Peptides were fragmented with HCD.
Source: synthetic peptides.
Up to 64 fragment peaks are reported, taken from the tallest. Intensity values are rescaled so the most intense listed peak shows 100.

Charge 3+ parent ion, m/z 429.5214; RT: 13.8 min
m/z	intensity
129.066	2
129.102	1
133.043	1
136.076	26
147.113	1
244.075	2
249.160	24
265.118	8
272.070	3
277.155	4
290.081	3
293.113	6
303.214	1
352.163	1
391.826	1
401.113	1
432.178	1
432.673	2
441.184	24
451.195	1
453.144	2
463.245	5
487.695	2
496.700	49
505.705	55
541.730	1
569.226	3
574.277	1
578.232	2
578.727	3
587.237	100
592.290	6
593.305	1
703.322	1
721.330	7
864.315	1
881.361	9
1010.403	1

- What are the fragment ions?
  y1 at 147.113, y2 at 303.214, y3 at 463.245, y4 at 592.290, y5 at 721.330, y6 at 881.361, y6++ at 441.184, y7 at 1010.403, y7++ at 505.705, y8++ at 587.237, y8+++ at 391.826, b2 at 277.155, y1-H2O at 129.102, y4-H2O at 574.277, y5-H2O at 703.322, y5-H2O++ at 352.163, y6-H2O++ at 432.178, y6-NH3++ at 432.673, y7-H2O++ at 496.700, y8-H2O++ at 578.232, y8-NH3++ at 578.727, a2 at 249.160, internal YE-CO at 265.118, internal EC(cam)-H2O at 272.070, internal EC(cam) at 290.081, internal YE at 293.113, internal YEC(cam) at 453.144, C(cam) immonium at 133.043, Y immonium at 136.076

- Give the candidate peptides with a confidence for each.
  LYEC(cam)EEC(cam)RK [0.99]